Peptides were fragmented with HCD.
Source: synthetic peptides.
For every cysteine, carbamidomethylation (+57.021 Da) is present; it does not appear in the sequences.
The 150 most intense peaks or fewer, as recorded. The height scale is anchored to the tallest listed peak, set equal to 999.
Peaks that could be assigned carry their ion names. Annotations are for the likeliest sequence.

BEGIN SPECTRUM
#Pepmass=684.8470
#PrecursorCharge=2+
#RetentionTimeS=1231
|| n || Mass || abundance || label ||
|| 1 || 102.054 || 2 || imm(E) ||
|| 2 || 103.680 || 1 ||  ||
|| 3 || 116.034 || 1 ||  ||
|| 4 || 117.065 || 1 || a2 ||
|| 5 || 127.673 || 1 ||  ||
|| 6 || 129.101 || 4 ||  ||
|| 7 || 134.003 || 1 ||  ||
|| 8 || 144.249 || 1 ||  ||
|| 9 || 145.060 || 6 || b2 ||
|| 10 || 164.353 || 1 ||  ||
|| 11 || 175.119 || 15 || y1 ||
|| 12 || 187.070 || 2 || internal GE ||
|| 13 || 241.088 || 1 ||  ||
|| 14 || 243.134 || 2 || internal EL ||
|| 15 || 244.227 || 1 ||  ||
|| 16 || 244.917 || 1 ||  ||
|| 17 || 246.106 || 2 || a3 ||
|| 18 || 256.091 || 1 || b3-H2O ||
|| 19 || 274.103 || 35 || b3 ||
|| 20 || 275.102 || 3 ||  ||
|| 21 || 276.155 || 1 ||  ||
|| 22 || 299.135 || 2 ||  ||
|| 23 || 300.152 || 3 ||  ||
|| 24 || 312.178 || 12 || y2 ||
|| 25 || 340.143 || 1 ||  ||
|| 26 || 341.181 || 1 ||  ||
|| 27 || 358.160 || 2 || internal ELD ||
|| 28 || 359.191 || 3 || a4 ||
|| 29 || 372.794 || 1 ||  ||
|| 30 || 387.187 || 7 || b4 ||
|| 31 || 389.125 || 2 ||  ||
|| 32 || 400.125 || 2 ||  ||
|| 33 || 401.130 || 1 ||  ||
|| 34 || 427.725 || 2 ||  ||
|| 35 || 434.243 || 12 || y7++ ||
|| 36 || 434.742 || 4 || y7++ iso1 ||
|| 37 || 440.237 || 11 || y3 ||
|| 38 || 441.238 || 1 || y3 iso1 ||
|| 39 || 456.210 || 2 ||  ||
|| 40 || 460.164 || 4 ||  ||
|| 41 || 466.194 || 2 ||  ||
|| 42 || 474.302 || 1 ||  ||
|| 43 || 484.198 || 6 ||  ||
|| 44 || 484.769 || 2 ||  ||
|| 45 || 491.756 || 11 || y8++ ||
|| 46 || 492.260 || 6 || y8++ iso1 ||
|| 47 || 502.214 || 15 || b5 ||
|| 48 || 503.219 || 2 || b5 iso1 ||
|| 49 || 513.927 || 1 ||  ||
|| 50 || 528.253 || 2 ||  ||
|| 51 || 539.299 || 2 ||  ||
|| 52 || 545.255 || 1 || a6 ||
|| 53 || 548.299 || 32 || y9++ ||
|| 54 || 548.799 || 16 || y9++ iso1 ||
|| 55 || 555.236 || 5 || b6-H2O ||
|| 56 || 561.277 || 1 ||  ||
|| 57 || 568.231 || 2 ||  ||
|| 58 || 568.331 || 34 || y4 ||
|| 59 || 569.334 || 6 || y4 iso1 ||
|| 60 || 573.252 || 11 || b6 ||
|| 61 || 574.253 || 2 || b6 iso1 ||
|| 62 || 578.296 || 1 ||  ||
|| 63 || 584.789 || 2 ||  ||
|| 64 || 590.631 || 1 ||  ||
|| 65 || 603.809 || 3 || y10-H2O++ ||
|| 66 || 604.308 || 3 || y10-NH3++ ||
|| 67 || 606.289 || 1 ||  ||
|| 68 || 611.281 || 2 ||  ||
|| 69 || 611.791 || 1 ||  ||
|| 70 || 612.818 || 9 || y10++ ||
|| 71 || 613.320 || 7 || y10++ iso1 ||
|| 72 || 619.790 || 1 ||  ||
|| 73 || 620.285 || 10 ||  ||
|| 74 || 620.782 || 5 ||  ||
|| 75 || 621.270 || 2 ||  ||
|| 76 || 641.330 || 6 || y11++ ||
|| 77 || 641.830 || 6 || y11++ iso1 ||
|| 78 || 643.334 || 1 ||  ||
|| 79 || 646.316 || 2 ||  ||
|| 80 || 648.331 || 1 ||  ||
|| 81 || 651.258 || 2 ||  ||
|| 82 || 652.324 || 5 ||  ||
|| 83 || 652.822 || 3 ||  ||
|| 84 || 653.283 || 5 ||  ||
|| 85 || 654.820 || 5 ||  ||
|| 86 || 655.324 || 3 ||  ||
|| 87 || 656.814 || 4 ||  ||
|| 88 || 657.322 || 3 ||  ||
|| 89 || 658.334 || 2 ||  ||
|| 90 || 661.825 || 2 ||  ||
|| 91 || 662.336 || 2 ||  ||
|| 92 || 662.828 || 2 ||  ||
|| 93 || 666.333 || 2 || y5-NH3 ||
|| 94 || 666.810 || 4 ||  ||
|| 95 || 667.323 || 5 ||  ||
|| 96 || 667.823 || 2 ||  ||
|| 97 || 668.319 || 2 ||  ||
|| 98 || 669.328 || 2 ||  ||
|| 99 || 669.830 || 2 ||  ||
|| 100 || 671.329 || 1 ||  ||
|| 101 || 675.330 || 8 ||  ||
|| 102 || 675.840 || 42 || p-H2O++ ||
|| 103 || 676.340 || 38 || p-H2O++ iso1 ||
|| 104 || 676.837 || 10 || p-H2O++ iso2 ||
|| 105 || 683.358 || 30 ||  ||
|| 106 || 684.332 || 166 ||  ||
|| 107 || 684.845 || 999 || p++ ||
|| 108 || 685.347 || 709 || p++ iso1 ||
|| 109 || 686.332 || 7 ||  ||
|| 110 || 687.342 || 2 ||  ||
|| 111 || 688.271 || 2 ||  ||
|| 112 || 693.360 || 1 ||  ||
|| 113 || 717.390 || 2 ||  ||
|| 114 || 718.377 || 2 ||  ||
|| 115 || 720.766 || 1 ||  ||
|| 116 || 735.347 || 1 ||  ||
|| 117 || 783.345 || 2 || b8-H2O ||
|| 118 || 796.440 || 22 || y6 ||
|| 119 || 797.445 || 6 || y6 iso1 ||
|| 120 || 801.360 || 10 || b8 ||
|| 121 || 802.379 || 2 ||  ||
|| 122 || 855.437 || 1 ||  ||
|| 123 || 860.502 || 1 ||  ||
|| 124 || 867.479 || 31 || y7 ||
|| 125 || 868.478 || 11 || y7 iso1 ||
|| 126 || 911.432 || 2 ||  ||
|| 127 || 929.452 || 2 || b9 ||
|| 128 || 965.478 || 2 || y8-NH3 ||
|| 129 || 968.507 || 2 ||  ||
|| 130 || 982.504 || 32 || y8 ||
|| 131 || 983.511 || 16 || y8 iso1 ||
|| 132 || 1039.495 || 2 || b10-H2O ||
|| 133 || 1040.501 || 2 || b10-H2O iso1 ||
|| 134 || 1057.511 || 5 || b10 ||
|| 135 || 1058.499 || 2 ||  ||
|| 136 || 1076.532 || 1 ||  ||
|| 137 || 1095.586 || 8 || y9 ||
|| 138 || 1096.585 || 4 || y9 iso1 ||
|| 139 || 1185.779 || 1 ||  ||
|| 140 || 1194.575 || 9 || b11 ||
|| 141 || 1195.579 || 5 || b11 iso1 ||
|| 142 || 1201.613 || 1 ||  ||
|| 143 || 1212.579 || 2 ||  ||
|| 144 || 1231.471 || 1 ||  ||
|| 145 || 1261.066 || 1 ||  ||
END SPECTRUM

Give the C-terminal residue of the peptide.
Arginine, R.

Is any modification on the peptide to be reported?
None to report.

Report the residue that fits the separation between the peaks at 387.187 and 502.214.
They sit 115.027 apart, and that matches aspartate (D) (residue mass 115.027).

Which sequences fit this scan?
- SGELDALDKQHR 99%

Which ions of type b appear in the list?
b2, b3, b4, b5, b6, b8, b9, b10 and b11.

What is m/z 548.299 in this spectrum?
The m/z 548.299 peak is y9++, meaning the last 9 residues (LDALDKQHR), charge 2+.